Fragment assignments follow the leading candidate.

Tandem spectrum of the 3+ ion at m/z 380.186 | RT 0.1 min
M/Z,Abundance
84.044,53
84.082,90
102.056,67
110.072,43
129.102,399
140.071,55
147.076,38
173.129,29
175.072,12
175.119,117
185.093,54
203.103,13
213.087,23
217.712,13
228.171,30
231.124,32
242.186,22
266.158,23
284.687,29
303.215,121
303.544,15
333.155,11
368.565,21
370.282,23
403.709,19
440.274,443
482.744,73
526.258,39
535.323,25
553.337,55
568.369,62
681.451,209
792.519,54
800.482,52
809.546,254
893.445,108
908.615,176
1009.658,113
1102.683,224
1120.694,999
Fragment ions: 175.119 -> y1; 893.445 -> y8; 482.744 -> y9^2; 102.056 -> imm(E); 84.044 -> imm(E-H2O); 526.258 -> y10^2; 147.076 -> a2; 403.709 -> y7^2; 175.072 -> b2
Best candidate: SSASSETGTRR 0.90
Formula: C42H75N17O20; Calculated mass: 1137.5374 Da; Bond coverage: 5 of 10; Protein's organism: Homo sapiens; Observed mass: 1137.536 Da; Residues whose order the peaks leave open: S5-R10
Likely co-fragmented peptide: ETVKLKHKR (3+), giving 303.215 -> y2; 440.274 -> y3; 568.369 -> y4; 681.451 -> y5; 809.546 -> y6; 908.615 -> y7; 1009.658 -> y8

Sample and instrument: Species sampled: Homo sapiens. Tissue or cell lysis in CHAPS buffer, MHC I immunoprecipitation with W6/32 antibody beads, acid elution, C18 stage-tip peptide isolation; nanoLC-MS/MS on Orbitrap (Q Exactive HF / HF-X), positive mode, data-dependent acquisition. Experimental condition: extract: MHC class I immunoprecipitated peptides. Measurement was carried out with no protease digestion.